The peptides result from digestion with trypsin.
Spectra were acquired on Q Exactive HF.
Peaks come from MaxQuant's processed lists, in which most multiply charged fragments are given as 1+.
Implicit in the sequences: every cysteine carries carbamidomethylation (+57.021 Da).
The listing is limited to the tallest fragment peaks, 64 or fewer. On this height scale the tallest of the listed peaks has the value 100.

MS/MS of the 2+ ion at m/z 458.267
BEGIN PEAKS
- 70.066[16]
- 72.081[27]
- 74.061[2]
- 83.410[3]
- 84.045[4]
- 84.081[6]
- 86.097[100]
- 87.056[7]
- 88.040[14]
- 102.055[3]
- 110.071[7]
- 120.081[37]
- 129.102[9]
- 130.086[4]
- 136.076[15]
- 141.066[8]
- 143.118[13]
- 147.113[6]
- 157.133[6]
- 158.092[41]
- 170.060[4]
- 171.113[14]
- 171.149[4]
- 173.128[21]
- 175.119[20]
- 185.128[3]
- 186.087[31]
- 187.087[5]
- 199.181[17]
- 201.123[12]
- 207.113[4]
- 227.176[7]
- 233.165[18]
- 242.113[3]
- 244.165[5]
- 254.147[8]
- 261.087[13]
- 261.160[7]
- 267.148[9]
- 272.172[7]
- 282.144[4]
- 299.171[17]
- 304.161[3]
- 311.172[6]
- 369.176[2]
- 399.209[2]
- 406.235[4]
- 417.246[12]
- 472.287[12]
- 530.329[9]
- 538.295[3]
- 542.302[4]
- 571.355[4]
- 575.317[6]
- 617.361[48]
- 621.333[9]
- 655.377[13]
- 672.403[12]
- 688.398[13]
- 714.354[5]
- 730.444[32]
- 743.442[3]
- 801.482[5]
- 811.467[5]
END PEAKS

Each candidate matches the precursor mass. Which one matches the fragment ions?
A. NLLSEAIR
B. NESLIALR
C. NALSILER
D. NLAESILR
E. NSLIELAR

It's C: NALSILER.

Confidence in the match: 0.99
Annotation: {"175.119": "y1", "304.161": "y2", "417.246": "y3", "530.329": "y4", "617.361": "y5", "730.444": "y6", "801.482": "y7", "186.087": "b2", "299.171": "b3", "282.144": "b3-NH3", "369.176": "b4-NH3", "87.056": "a1", "158.092": "a2", "157.133": "internal-AL-CO", "173.128": "internal-LS-CO", "185.128": "internal-AL", "199.181": "internal-IL-CO", "201.123": "internal-LS", "227.176": "internal-IL", "84.045": "Imm-E-H2O", "86.097": "Imm-L/I", "102.055": "Imm-E"}